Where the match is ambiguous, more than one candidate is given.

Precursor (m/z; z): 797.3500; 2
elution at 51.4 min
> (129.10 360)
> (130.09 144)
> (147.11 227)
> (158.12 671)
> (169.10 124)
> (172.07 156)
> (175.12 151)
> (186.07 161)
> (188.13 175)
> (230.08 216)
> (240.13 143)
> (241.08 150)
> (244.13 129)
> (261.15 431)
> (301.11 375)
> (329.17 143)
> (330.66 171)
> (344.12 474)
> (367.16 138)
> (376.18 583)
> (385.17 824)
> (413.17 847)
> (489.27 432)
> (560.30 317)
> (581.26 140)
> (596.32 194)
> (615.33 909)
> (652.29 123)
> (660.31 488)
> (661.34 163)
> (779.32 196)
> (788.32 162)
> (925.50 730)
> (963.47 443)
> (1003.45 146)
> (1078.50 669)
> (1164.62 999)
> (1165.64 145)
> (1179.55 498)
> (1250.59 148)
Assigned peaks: 147.11 y1; 261.15 y2; 376.18 y3; 489.27 y4; 560.30 y5; 661.34 y6; 963.47 y9; 1078.50 y10; 1179.55 y11; 1250.59 y12; 172.07 b2; 344.12 b4; 129.10 y1-18; 130.09 y1-17; 244.13 y2-17; 230.08 internal GGD; 301.11 internal GGDA
Putative peptide: (+43.01)-AGGDATDSSQTALDNK (99%)
Mods: carbamylation on the N-terminus
Formula: C61H100N20O30
Precursor error: -3.7 ppm
Intensity explained: 42%
Order not shown by the fragments: A1-G2, G3-D4, S8-Q10

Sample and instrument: Material from Homo sapiens was analysed. Recorded for this sample: run type: fraction series; strain: HEK293; material: cells; dose: 250 µg peptide; fraction: 01. Enzymatic digestion was performed using trypsin. The technique used to fragment the peptides was HCD.